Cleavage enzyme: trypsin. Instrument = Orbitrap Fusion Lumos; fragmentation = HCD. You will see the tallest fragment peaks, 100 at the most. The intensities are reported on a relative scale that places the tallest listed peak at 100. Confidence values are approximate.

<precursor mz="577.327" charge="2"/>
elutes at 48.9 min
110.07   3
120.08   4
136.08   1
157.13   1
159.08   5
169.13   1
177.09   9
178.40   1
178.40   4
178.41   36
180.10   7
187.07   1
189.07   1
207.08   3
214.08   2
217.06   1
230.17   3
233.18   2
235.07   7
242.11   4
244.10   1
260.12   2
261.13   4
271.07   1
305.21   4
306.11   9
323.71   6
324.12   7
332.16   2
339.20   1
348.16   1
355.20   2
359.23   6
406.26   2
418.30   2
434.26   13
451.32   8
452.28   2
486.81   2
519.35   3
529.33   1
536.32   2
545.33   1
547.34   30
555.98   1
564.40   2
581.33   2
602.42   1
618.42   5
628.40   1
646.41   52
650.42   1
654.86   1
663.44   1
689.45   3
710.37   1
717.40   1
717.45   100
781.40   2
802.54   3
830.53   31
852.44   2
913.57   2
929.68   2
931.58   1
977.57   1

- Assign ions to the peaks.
  177.09  y2 +SA
324.12  y3 +M[+15.9949]
434.26  b1 +[+304.2071]-E
547.34  b2 +L
646.41  b3 +V
717.45  b4 +A
830.53  b5 +L
977.57  b6 +M[+15.9949]
159.08  y2-18
260.12  y3-64
306.11  y3-18
529.33  b2-18
628.40  b3-18
913.57  b6-64
406.26  a1
519.35  a2
618.42  a3
689.45  a4
802.54  a5
545.33  precursor-64^2
207.08  M[+15.9949]S-28 internal
217.06  M[+15.9949]S-18 internal
235.07  M[+15.9949]S internal
261.13  LM[+15.9949] internal
332.16  ALM[+15.9949] internal
348.16  LM[+15.9949]S internal
305.21  intact tag

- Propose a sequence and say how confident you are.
  [+304.2071]-ELVALM[+15.9949]SA [99%]

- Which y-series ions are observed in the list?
  y2 and y3.